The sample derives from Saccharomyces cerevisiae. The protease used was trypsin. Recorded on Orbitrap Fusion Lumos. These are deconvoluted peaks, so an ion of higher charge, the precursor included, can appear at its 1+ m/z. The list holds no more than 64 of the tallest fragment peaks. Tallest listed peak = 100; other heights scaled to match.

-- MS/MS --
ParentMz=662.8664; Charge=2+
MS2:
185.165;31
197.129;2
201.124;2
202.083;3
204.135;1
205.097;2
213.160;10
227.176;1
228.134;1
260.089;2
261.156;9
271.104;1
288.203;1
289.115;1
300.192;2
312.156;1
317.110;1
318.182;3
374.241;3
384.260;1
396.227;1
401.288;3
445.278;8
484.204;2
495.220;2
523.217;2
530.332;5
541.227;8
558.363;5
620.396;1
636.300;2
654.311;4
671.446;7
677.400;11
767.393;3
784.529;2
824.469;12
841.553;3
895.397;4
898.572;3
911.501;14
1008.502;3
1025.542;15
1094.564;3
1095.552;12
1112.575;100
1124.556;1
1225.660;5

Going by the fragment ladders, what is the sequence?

Precursor record: m/z 662.8664 | charge 2+ | neutral mass 1323.718 Da.

y ladder, read from the C-terminal end, beginning with water plus a proton (19.018):
y2 288.203: +269.185 = a gap, perhaps L/I + R
y3 401.288: +113.085 = L/I
y4 530.332: +129.044 = E
y5 677.400: +147.068 = F
y6 824.469: +147.069 = F
y7 911.501: +87.032 = S
y8 1025.542: +114.041 = N
y9 1112.575: +87.033 = S
y10 1225.660: +113.085 = L/I
The whole peptide (MH+) lies 99.07 above the last y ion, matching V

b series, reading in from the N-terminus, initial value a proton (1.007):
b2 213.160: +212.153 = a gap, perhaps L/I + V
b3 300.192: +87.032 = S

Partial sequence: VLSNSFFEL{269.185}. Any L could be I.

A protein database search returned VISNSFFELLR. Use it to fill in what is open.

269.185: LR, 269.185 by calculation
Total: 1323.719 Da calculated, 1323.718 Da from the precursor.

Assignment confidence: 0.99
Assigned peaks:
m/z 1112.575: y9
m/z 185.165: a2
m/z 1025.542: y8
m/z 911.501: y7
m/z 1095.552: y9-NH3
m/z 824.469: y6
m/z 677.400: y5
m/z 213.160: b2
m/z 530.332: y4
m/z 1225.660: y10
m/z 1094.564: y9-H2O
m/z 202.083: SN internal
m/z 401.288: y3
m/z 300.192: b3
m/z 201.124: IS internal
m/z 289.115: SNS internal
m/z 227.176: LL internal
m/z 271.104: SNS-H2O internal
m/z 384.260: y3-NH3
m/z 396.227: b4-H2O
m/z 288.203: y2